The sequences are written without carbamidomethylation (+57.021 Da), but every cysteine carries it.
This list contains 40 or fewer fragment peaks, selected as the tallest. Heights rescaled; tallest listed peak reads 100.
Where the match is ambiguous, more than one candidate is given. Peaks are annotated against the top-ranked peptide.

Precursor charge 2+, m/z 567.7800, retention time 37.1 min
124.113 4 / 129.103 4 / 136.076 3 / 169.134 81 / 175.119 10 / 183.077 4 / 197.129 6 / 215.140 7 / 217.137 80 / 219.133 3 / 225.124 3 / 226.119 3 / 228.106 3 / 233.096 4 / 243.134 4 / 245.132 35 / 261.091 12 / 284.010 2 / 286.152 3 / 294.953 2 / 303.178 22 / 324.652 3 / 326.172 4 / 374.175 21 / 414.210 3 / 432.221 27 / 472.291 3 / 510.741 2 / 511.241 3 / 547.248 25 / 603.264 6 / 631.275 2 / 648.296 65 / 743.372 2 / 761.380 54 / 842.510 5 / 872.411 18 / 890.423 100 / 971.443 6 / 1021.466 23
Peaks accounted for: 175.119: y1, 303.178: y2, 432.221: y3, 547.248: y4, 648.296: y5, 324.652: y5++, 761.380: y6, 890.423: y7, 1021.466: y8, 511.241: y8++, 245.132: b2, 374.175: b3, 286.152: y2-NH3, 414.210: y3-H2O, 631.275: y5-NH3, 743.372: y6-H2O, 872.411: y7-H2O, 217.137: a2, 197.129: internal LT-H2O, 215.140: internal LT, 225.124: internal EL-H2O, 233.096: internal ME-CO, 243.134: internal EL, 261.091: internal ME
Leading candidate: LMELTDEQR (99%)
Calculated mass: 1133.5387 Da | Precursor mass error: +6.0 ppm | Share of listed intensity explained: 80% | Bonds covered: 8 of 8 | Protein: Ubiquitin carboxyl-terminal hydrolase 47 (USP47, Q96K76) | Observed mass: 1133.545 Da | Order taken from the database: none

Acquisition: The sample comes from Homo sapiens. For these spectra the fragmentation method was HCD.